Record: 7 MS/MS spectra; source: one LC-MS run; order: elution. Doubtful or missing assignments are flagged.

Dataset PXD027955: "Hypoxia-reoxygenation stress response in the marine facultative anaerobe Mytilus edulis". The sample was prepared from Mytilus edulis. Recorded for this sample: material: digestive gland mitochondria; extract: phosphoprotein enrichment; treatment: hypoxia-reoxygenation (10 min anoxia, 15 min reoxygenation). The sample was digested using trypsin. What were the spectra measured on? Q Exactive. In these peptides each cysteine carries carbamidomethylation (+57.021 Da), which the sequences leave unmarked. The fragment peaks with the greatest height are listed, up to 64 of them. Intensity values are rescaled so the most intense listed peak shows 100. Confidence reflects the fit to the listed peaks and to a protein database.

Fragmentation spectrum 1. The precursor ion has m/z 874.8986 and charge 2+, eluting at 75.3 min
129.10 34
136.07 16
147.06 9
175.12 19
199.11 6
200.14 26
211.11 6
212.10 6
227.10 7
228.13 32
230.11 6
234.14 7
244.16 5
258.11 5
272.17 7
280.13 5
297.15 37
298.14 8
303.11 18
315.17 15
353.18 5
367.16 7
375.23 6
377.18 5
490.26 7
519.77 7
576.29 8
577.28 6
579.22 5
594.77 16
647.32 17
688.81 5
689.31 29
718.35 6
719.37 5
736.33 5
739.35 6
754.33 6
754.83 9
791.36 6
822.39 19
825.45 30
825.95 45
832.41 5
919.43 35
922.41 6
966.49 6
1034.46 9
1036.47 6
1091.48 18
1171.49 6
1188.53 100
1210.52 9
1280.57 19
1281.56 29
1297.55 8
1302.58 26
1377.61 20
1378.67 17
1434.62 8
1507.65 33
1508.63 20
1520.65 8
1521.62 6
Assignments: 175.12 is y1 +R | 576.29 is y4 +TNW | 647.32 is y5 +A | 718.35 is y6 +A | 832.41 is y7 +N | 919.43 is y8 +S | 1034.46 is y9 +D | 1091.48 is y10 +G | 1188.53 is y11 +P | 594.77 is y11++ | 1302.58 is y12 +N | 1520.65 is y14 +SM | 228.13 is b2 +NL | 315.17 is b3 +S | 1171.49 is y11-NH3 | 211.11 is b2-NH3 | 297.15 is b3-H2O | 298.14 is b3-NH3 | 200.14 is a2 | 212.10 is int NP
Peptide matches:
* NLSMNPGDSNAATNWR at M+1 [0.99]
Formula: C71H110N24O26S
Calculated mass: 1746.7744 Da
Matched intensity: 43%
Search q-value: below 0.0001
Stretches of unproven order: N1-L2, T13-W15

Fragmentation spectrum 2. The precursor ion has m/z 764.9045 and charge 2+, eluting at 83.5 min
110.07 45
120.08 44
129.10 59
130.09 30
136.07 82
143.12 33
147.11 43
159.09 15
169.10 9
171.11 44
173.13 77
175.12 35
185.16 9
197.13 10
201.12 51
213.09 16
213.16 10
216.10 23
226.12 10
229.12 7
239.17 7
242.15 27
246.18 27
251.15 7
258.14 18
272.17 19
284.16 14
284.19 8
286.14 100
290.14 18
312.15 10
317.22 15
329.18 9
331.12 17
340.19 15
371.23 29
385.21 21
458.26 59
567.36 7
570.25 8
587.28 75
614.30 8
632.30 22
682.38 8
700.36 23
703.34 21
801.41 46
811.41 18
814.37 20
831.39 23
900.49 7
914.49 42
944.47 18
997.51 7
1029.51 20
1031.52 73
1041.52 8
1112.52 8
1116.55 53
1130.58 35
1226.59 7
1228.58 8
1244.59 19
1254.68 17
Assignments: 175.12 is y1 +R | 290.14 is y2 +D | 587.28 is y5 +PAE | 700.36 is y6 +L | 801.41 is y7 +T | 914.49 is y8 +I | 1029.51 is y9 +D | 1116.55 is y10 +S | 1244.59 is y11 +Q | 171.11 is b2 +AV | 284.19 is b3 +L | 570.25 is y5-NH3 | 1226.59 is y11-H2O | 614.30 is y11-NH3++ | 811.41 is b8-NH3 | 143.12 is a2 | 329.18 is int LQS | 331.12 is int QSD
Peptide matches:
* AVLQSDITLPAEDR at M+1 [0.99]
Formula: C65H110N18O24
Calculated mass: 1526.7940 Da
Matched intensity: 29%
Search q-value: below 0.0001
Stretches of unproven order: A1-V2, P10-E12

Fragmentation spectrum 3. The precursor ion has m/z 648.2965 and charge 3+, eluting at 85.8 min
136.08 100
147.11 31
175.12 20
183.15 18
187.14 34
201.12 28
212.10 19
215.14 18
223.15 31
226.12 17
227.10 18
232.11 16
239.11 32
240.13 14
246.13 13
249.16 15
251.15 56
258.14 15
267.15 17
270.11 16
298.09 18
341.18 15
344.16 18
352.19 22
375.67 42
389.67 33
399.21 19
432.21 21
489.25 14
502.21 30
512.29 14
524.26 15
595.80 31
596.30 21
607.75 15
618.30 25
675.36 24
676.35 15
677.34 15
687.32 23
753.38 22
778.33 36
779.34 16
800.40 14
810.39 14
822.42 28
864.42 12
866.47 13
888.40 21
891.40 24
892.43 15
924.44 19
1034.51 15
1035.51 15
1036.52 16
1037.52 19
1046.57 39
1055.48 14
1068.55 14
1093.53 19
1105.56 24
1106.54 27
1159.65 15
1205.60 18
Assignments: 502.21 is y4 | 888.40 is y7 +CIL | 239.11 is b2 +TH | 352.19 is b3 +I | 489.25 is b4 +H | 618.30 is b5 +E | 778.33 is b6 +C | 389.67 is b6++ | 891.40 is b7 +I | 607.75 is b9++ +YC | 524.26 is int CILH | 136.08 is imm. Y
Peptide matches:
* THIHECIYCILHCVS at M+1 [0.99]
Formula: C83H128N24O24S3
Calculated mass: 1940.8695 Da
Matched intensity: 26%
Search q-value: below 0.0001
Stretches of unproven order: T1-H2, H12-S15

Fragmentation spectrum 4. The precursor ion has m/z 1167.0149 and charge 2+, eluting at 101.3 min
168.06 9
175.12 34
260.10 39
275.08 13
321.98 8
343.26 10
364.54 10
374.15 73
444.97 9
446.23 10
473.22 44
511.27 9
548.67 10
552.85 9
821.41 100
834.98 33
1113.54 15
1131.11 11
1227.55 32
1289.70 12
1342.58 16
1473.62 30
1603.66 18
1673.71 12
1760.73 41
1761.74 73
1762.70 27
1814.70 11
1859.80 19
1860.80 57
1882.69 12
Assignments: 175.12 is y1 +R | 821.41 is y7 | 1227.55 is y10 +NYE | 1342.58 is y11 +D | 1473.62 is y12 +M | 1673.71 is y14 +AE | 1760.73 is y15 +S | 1859.80 is y16 +V | 260.10 is b2 +VC | 374.15 is b3 +N | 473.22 is b4 +V | 1761.74 is b16-NH3 | 275.08 is int CN | 1860.80 is y16 M+1
Peptide matches:
* VCNVVSAEMDNYEPGLYTDR at M+1 [0.99]
Formula: C98H150N26O36S2
Calculated mass: 2331.0147 Da
Matched intensity: 72%
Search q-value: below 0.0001
Stretches of unproven order: V1-C2, A7-E8, N11-E13, P14-D19

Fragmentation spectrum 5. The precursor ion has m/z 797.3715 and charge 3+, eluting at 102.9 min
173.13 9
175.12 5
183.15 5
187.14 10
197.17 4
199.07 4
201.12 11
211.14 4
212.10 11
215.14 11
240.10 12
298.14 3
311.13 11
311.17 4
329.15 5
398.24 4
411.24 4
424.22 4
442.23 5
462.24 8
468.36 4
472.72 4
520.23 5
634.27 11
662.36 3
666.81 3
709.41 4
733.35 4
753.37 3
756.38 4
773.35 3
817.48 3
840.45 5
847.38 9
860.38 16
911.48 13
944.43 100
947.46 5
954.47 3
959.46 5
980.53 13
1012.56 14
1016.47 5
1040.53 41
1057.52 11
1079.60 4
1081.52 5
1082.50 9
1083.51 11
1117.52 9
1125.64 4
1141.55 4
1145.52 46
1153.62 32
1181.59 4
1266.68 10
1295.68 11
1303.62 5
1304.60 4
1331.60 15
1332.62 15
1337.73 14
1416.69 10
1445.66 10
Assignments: 175.12 is y1 +R | 520.23 is y5 | 634.27 is y6 +N | 847.38 is y8 +NV | 944.43 is y9 +P | 472.72 is y9++ | 1057.52 is y10 +I | 860.38 is b7 | 959.46 is b8 +V | 1016.47 is b9 +G | 1145.52 is b10 +E | 1331.60 is b11 +W | 1117.52 is a10 | 311.17 is int PNV
Peptide matches:
* RWEATSEVGEWIPNVNAGGCR at M+2 [0.90]
Formula: C102H154N32O33S
Calculated mass: 2387.1077 Da
Matched intensity: 38%
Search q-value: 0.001
Stretches of unproven order: R1-E7, N14-V15, A17-C20

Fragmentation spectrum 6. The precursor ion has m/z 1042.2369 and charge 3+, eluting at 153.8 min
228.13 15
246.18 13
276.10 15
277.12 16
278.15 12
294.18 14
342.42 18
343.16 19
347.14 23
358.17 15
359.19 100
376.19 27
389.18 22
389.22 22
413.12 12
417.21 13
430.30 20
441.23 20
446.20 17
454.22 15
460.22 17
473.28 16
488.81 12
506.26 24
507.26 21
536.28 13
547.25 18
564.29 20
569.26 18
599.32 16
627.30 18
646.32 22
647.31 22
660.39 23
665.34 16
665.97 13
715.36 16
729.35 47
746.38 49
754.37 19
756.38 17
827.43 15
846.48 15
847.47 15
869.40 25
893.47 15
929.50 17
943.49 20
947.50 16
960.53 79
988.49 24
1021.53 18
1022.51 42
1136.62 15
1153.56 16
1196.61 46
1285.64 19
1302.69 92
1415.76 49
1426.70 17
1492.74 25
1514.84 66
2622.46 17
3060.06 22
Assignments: 246.18 is y2 +VK | 430.30 is y4 +AL | 660.39 is y6 +TE | 846.48 is y8 +SV | 960.53 is y9 +N | 1302.69 is y12 +NDI | 1415.76 is y13 +L | 1514.84 is y14 +V | 417.21 is b4 | 564.29 is b5 +F | 665.34 is b6 +T | 1021.53 is b10 | 943.49 is y9-NH3 | 1285.64 is y12-NH3 | 647.31 is b6-H2O | 746.38 is b7-H2O | 1492.74 is b14-H2O | 389.22 is a4 | 343.16 is int LND | 446.20 is int GPYQ
Peptide matches:
* YGPVFTVSLGPYQTVVLNDINSVTEALVK at M+1 [0.90]
Formula: C144H227N33O44
Calculated mass: 3122.6540 Da
Matched intensity: 40%
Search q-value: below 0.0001
Stretches of unproven order: Y1-V4, V7-G10, P11-V15, N18-I20, S22-V23, T24-E25, A26-L27, V28-K29

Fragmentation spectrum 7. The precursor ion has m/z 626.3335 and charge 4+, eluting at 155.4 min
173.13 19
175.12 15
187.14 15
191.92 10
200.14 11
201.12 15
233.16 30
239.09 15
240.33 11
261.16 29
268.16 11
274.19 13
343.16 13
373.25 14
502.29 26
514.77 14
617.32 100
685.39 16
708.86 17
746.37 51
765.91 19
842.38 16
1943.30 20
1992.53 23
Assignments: 175.12 is y1 +R | 274.19 is y2 +V | 373.25 is y3 +V | 502.29 is y4 +E | 617.32 is y5 +D | 746.37 is y6 +E | 261.16 is b2 +FL | 233.16 is a2 | 173.13 is int LS-CO | 201.12 is int LS
Peptide matches:
* FLLSIGEKEHFNINLEDEVVR at M+1 [0.80]
* FLLSIGEKEHFN(deam)INLEDEVVR [0.10]
Either deamidation, or the instrument picked a heavier isotope.